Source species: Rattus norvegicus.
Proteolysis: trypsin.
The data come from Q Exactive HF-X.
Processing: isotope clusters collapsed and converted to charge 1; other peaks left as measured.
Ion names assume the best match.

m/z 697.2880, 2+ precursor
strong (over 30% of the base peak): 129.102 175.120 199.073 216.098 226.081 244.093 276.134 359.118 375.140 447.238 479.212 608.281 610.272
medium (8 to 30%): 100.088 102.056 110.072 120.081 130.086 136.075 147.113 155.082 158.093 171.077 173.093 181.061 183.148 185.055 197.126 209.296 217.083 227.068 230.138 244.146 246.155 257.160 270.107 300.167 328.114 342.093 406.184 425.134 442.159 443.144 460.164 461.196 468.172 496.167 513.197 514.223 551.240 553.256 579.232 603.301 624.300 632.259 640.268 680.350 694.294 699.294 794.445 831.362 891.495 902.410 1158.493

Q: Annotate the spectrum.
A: [(175.12, "y1 +R"), (244.09, "b2 +DQ"), (359.12, "b3 +D"), (460.16, "b4 +T"), (632.26, "b6 +AT"), (158.09, "y1-NH3"), (226.08, "b2-H2O"), (227.07, "b2-NH3"), (342.09, "b3-NH3"), (442.16, "b4-H2O"), (443.14, "b4-NH3"), (513.20, "b5-H2O"), (216.10, "a2"), (136.08, "imm. Y")]

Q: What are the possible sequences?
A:
1. DQDTATYYC[Carbamidomethyl]TR [99%]